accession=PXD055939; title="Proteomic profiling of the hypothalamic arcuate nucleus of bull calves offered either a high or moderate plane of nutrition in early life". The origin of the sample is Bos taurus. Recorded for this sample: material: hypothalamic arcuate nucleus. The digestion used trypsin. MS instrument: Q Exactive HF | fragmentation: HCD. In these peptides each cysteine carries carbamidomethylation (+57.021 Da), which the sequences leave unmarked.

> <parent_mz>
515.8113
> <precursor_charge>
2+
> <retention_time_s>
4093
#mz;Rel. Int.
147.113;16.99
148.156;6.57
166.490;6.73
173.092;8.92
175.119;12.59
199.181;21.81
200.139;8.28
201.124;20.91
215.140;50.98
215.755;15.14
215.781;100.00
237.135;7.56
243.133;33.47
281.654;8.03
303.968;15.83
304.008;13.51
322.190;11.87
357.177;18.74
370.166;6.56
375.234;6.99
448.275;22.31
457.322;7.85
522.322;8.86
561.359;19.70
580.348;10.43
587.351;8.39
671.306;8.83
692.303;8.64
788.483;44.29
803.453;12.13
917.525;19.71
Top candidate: IENLISTLK
Estimated confidence: likely, 65%
Competing matches: LENIISTLK - unlikely, 35%
The sequence fits with Ile and with Leu.
Identified fragments under the best match: 147.113 y1 | 201.124 int IS | 215.140 a2 | 243.133 b2 | 357.177 b3 | 448.275 y4 | 561.359 y5 | 788.483 y7 | 917.525 y8